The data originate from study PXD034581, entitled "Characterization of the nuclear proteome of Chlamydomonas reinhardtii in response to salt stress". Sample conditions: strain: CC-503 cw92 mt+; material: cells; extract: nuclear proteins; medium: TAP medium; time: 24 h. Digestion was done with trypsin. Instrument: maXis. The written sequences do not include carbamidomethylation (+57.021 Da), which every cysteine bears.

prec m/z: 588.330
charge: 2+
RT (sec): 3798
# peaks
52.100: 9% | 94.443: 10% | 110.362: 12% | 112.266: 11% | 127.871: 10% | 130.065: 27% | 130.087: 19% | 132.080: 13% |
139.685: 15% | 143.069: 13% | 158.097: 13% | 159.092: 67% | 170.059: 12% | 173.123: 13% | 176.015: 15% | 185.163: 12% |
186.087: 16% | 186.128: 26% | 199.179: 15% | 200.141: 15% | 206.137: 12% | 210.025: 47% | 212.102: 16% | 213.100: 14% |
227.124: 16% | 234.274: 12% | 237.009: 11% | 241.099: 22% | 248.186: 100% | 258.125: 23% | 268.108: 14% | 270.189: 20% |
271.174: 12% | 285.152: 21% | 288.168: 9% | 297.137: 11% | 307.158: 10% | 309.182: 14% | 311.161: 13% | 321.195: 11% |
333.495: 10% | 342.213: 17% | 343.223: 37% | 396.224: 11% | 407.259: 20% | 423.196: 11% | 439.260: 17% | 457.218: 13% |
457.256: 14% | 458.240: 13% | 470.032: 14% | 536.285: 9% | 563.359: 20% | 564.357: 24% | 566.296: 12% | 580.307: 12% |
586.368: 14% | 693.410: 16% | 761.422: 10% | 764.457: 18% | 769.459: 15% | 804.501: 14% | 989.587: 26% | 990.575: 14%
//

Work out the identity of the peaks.
159.09 immonium W
989.59 y9+
258.13 b2+
563.36 y5+
130.09 y1-NH3+
804.50 y7+

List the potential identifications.
WANIQGVFLK (confidence 99%)

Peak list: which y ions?
y5, y7 and y9.

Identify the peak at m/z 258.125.
mz=258.125; ion=b2+; description=the first 2 residues (WA), charge 1+